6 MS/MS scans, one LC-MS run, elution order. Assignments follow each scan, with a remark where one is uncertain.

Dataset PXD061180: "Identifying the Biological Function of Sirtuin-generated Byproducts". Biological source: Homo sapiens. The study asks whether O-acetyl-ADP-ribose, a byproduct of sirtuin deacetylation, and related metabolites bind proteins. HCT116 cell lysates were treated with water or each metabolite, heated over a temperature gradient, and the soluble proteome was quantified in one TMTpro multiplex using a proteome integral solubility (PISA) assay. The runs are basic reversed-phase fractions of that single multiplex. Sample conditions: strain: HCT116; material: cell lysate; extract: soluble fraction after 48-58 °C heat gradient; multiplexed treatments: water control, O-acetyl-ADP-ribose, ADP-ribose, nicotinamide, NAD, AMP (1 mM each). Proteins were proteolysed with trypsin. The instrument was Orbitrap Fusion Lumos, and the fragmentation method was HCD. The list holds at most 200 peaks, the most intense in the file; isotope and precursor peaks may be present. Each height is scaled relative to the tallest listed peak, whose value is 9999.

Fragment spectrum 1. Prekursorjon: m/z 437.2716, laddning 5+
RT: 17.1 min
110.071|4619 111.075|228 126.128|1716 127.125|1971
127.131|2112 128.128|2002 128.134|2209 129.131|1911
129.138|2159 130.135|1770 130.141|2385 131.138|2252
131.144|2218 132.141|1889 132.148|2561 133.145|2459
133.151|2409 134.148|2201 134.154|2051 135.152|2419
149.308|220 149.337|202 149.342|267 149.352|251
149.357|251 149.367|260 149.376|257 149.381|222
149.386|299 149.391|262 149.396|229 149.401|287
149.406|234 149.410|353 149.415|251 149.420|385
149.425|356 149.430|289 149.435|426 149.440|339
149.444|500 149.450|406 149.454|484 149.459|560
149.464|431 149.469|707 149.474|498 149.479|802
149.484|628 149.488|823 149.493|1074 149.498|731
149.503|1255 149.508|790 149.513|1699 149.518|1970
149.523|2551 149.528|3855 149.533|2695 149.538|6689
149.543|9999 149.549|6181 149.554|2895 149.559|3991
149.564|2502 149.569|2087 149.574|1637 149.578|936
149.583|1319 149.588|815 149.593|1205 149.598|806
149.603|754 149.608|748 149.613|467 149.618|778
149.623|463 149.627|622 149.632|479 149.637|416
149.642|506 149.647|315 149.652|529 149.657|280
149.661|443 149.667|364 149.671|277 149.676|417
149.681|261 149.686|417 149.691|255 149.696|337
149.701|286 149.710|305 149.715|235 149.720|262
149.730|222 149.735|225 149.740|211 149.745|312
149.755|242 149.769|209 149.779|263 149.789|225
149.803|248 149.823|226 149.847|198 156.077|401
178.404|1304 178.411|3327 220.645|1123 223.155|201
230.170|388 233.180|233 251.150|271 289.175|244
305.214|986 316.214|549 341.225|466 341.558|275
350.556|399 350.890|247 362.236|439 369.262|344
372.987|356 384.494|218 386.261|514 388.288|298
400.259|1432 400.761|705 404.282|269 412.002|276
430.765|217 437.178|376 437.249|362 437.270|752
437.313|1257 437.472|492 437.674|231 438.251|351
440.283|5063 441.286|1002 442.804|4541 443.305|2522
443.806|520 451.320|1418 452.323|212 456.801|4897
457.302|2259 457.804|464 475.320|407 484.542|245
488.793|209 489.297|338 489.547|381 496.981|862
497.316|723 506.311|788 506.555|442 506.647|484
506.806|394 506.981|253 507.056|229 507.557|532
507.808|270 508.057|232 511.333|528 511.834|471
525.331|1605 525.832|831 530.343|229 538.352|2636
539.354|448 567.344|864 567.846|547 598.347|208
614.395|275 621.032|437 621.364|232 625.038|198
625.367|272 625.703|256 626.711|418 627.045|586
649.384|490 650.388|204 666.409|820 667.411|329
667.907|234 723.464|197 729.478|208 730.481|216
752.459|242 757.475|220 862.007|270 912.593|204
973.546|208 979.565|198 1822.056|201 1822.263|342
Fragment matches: nothing assigned
Proposed peptides: no reliable match

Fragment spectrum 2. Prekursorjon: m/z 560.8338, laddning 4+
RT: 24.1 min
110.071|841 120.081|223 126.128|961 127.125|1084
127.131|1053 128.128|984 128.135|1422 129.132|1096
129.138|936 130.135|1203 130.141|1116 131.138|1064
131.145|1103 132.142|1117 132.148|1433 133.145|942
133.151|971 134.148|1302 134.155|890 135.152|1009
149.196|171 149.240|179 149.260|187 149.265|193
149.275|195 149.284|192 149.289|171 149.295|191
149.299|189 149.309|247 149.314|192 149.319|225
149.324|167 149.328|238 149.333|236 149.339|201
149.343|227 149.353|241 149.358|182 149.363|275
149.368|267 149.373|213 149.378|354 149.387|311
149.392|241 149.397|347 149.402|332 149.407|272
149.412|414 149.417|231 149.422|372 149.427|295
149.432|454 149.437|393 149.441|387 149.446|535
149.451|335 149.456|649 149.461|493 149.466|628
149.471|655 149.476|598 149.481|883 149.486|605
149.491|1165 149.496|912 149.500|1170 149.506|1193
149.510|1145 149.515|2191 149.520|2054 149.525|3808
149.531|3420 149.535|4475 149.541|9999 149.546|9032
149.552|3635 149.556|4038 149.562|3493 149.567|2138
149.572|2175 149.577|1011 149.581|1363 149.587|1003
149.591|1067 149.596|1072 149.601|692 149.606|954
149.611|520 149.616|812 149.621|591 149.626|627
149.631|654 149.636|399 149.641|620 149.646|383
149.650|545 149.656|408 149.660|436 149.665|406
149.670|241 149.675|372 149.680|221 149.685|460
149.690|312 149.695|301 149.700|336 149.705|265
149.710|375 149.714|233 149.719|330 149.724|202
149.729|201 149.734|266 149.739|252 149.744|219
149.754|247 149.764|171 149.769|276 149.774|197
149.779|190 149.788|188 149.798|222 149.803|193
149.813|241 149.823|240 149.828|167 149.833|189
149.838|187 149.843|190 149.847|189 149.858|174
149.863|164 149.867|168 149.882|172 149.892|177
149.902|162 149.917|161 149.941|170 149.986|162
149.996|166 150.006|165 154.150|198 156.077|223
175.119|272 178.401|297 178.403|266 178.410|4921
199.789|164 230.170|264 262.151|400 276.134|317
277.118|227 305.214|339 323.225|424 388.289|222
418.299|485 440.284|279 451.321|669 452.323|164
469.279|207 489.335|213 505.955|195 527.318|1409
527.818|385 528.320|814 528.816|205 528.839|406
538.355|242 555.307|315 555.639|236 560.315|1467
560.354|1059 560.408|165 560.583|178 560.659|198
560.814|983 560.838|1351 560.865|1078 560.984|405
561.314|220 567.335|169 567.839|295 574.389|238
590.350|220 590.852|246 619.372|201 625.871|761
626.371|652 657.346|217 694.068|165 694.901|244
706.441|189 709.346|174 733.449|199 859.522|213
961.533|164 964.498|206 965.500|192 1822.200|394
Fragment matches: nothing assigned
Proposed peptides: no confident match

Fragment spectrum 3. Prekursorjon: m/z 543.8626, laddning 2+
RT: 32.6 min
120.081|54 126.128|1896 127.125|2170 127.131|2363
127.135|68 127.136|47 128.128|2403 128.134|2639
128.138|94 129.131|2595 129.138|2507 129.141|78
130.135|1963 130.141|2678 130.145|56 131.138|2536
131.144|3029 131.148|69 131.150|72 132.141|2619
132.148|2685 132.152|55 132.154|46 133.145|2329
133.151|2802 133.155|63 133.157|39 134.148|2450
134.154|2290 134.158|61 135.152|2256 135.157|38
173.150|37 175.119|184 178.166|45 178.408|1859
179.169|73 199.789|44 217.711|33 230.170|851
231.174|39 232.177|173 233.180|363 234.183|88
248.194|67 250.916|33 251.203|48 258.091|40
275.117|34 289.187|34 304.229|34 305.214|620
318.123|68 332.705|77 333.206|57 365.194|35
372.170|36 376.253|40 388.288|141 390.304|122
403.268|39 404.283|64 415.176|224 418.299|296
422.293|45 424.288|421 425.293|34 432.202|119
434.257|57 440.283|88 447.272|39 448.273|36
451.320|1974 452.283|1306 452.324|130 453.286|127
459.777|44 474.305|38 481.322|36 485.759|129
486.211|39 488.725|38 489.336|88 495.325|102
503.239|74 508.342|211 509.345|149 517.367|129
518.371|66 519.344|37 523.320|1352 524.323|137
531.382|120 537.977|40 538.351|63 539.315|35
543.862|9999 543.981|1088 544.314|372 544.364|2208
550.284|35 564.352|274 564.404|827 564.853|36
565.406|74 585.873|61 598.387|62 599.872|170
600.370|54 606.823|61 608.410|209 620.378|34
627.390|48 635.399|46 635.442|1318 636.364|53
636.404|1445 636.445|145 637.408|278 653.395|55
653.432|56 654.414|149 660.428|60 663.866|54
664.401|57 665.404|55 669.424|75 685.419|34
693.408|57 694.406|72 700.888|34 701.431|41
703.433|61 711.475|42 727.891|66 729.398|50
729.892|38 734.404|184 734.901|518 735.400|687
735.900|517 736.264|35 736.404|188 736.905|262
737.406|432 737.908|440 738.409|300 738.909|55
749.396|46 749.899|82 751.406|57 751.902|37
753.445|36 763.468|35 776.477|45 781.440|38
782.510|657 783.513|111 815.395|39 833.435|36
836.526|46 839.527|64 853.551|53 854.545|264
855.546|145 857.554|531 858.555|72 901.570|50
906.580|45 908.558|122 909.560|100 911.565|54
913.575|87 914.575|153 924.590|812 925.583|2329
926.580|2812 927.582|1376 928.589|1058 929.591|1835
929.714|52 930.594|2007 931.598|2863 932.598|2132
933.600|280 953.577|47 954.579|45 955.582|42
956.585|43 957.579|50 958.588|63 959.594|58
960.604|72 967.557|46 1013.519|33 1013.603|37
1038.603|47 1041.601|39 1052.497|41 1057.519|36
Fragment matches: nothing assigned
Proposed peptides: no peptide assigned

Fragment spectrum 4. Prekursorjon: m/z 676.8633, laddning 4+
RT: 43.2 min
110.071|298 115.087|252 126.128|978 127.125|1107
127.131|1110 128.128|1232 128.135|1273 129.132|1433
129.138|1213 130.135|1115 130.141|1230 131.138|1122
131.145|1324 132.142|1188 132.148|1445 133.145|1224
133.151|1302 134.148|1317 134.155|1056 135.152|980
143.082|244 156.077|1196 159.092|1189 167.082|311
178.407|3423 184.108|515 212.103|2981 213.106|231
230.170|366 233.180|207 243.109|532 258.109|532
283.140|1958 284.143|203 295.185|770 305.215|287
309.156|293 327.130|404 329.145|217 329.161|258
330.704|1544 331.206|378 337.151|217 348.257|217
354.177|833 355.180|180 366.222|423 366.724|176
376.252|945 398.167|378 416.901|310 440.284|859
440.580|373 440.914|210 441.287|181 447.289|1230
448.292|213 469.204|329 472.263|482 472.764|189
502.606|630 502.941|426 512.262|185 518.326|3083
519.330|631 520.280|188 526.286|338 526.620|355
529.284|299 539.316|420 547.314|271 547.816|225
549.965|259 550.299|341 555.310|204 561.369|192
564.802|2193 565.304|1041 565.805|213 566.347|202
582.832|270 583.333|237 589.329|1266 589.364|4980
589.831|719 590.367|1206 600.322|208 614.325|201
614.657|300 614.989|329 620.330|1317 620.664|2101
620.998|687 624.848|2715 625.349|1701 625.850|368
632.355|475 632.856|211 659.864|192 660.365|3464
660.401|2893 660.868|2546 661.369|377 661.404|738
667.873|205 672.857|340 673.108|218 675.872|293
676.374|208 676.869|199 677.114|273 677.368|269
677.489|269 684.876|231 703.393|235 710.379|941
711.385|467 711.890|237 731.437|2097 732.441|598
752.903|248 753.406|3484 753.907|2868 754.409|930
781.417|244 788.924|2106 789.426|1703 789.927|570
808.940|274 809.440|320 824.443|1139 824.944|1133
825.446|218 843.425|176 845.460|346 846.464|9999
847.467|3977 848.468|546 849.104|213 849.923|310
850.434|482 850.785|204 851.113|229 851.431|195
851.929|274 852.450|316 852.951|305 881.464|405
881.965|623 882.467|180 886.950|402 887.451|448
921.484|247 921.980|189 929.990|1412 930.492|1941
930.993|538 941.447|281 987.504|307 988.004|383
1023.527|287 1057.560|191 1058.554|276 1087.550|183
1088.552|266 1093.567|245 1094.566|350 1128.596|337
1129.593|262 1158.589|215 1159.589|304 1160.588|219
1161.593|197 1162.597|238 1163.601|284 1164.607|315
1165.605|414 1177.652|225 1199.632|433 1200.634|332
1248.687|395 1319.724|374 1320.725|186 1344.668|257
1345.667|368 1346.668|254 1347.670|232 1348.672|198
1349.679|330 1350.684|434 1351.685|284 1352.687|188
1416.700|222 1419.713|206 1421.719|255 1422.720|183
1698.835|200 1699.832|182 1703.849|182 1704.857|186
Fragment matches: nothing assigned
Proposed peptides: not identified

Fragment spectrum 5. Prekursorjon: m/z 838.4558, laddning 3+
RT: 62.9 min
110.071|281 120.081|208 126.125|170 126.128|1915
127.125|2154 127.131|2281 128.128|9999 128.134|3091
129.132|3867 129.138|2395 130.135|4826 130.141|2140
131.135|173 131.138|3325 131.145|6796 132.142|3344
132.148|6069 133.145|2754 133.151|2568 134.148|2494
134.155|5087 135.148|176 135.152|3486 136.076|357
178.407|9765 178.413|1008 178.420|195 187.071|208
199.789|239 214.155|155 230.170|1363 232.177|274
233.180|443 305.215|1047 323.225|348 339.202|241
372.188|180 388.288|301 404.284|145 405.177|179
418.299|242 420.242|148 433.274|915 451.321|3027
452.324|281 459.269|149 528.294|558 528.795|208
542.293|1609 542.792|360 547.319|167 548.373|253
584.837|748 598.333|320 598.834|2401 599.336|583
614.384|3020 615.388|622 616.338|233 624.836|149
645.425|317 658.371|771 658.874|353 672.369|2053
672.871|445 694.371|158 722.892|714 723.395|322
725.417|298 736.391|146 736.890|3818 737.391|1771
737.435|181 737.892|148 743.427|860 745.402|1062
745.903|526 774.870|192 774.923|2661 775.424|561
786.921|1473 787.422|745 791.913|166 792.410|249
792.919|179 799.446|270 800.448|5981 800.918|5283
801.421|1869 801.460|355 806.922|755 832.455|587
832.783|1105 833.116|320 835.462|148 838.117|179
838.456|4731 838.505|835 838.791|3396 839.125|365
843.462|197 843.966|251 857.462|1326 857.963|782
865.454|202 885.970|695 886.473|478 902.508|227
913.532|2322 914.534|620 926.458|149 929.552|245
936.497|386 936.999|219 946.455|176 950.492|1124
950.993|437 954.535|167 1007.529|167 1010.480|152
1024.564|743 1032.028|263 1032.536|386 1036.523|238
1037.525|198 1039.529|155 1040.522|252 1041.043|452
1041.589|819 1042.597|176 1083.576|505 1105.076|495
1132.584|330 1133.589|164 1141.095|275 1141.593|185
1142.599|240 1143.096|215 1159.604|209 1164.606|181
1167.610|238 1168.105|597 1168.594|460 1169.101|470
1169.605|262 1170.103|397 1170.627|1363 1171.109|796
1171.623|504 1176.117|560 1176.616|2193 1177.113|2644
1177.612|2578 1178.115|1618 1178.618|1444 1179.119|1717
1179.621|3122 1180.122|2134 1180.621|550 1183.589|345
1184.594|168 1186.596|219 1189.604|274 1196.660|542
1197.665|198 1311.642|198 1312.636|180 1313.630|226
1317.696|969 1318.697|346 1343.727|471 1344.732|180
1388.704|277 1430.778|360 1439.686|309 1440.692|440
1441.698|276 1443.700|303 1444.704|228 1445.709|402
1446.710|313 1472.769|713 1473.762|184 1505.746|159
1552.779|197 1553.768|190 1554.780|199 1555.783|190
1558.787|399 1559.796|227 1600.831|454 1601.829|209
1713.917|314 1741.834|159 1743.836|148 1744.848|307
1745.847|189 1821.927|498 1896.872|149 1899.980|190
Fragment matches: nothing assigned
Proposed peptides: unassigned

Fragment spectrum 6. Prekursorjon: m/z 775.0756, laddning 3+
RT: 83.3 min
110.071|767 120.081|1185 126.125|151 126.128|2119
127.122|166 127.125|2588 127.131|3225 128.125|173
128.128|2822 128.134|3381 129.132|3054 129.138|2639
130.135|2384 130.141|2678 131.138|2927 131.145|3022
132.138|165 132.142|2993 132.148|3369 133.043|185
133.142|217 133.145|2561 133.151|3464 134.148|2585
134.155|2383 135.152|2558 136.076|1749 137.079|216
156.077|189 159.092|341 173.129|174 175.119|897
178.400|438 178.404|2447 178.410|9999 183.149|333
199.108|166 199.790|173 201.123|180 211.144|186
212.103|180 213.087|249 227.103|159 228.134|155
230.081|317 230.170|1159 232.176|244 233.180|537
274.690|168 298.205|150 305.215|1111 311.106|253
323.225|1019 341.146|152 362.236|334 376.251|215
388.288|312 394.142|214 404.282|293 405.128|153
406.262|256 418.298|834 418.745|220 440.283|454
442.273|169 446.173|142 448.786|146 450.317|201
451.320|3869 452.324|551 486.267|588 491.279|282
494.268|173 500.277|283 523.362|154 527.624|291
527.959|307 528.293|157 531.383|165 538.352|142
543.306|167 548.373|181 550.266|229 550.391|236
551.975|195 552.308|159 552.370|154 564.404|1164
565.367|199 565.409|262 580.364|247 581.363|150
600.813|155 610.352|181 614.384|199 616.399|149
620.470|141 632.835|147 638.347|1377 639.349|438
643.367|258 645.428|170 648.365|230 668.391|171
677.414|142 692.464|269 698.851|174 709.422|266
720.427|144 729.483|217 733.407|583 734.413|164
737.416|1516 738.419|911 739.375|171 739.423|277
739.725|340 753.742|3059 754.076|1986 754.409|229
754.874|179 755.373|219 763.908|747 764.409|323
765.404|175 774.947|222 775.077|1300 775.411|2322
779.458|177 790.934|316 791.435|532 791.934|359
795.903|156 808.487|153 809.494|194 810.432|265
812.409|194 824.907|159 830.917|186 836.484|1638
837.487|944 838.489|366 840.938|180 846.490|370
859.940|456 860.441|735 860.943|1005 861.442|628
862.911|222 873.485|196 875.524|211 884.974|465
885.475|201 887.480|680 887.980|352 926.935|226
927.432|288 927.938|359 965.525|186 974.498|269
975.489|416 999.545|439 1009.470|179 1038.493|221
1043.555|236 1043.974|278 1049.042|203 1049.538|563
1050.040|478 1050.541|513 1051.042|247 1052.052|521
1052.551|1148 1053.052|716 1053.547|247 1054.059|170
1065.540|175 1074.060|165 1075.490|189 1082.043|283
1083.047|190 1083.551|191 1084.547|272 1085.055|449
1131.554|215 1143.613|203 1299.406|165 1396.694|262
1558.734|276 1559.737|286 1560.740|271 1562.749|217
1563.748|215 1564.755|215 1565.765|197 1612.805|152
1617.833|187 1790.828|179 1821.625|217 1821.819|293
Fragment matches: 133.151 -> reporter, 128.134 -> reporter, 132.148 -> reporter, 127.131 -> reporter, 753.742 -> prec-64^3+, 129.132 -> reporter, 131.145 -> reporter, 132.142 -> reporter, 131.138 -> reporter, 128.128 -> reporter, 130.141 -> reporter, 129.138 -> reporter, 127.125 -> reporter, 134.148 -> reporter, 133.145 -> reporter, 135.152 -> reporter, 130.135 -> reporter, 134.155 -> reporter, 775.411 -> prec^3+ M+1, 126.128 -> reporter, 754.076 -> prec-64^3+ M+1, 136.076 -> imm Y, 775.077 -> prec^3+, 305.215 -> tag ion, 175.119 -> y1, 763.908 -> y12-64^2+, 887.480 -> b12^2+, 486.267 -> y4-64, 733.407 -> b4, 846.490 -> b5, 887.980 -> b12^2+ M+1, 159.092 -> imm W, 764.409 -> y12-64^2+ M+1, 491.279 -> b2, 974.498 -> y8-64, 643.367 -> b8^2+, 550.266 -> y4, 754.409 -> prec-64^3+ M+2, 1038.493 -> y8, 133.142 -> reporter, 137.079 -> imm Y M+1, 376.251 -> b1, 128.125 -> reporter, 127.122 -> reporter, 132.138 -> reporter, 734.413 -> b4 M+1, 795.903 -> y12^2+, 126.125 -> reporter
Proposed peptides:
* (+304.21)-ADLELPWRPLYDM(+15.99)VER (0.65)